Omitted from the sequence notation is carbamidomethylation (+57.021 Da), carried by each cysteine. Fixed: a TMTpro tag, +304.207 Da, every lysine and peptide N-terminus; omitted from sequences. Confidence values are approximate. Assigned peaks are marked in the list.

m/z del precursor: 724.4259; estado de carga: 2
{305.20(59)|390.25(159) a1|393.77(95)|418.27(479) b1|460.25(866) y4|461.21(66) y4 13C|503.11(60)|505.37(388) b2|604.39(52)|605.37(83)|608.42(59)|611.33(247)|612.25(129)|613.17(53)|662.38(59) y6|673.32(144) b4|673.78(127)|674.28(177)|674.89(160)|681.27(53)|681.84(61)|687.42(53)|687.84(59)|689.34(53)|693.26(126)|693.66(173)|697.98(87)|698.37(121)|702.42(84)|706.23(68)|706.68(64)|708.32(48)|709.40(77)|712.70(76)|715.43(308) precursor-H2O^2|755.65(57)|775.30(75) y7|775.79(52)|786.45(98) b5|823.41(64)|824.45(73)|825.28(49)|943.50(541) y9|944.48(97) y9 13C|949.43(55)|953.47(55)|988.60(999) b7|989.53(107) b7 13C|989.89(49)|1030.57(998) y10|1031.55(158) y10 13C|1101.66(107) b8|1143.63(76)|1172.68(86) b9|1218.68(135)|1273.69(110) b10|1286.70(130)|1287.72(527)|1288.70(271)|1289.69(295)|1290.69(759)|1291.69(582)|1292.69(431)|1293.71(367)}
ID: LSPALSDLATR
Certainty: 0.99
Monoisotopic mass: 1446.8367 Da
Precursor error: +0.4 ppm
Share of listed intensity explained: 47%
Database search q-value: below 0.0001
Protein's organism: Streptomyces formicae
Residues whose order the peaks leave open: P3-A4, S6-D7

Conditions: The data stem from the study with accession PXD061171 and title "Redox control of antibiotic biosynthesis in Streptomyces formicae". Origin (species): Streptomyces formicae. Conditions of this sample: material: whole-cell biomass; medium: SFM agar; time: 5 days growth. enzyme=trypsin. Instrument: Orbitrap Eclipse, CID. Fragments were measured at unit resolution, so match them within 0.5 m/z.